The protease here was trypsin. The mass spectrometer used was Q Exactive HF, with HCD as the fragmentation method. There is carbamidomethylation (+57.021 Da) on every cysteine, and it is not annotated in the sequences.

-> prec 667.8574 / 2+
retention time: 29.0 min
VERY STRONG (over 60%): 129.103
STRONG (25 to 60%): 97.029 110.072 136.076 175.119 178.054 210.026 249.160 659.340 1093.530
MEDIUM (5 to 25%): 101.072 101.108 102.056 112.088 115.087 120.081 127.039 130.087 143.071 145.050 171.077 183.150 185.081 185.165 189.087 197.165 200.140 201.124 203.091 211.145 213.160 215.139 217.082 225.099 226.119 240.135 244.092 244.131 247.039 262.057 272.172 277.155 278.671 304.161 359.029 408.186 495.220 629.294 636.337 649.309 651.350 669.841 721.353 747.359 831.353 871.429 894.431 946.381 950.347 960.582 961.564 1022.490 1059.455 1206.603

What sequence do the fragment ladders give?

At charge 2+, a precursor m/z of 667.8574 gives a neutral mass of 1333.700 Da.

y fragments, read from the C-terminus, starting with one water and one proton (19.018):
y1 175.119: +156.101 = R
y2 304.161: +129.042 = E
y? 747.359: +443.198 = unidentified residues
y? 894.431: +147.072 = F
y? 1022.490: +128.059 = Q
y? 1093.530: +71.040 = A
y? 1206.603: +113.073 = L/I
Subtract the last y ion from the whole peptide (MH+): 128.10 = K

What the steps support is KLAQF[gap 443.198]ER; they leave the rest open. L is written for L/I.

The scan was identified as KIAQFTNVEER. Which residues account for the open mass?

443.198: TNVE, 443.202 by calculation
Whole peptide: calculated 1333.699 Da, measured 1333.700.

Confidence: secure, 99%
Fragment ions: 101.072 imm(Q), 101.108 a1+, 102.056 imm(E), 112.088 imm(R-NH3), 120.081 imm(F), 175.119 y1+, 304.161 y2+, 629.294 y5-NH3+, 659.340 precursor-NH3++, 747.359 y6+, 894.431 y7+, 1022.490 y8+, 1093.530 y9+, 1206.603 y10+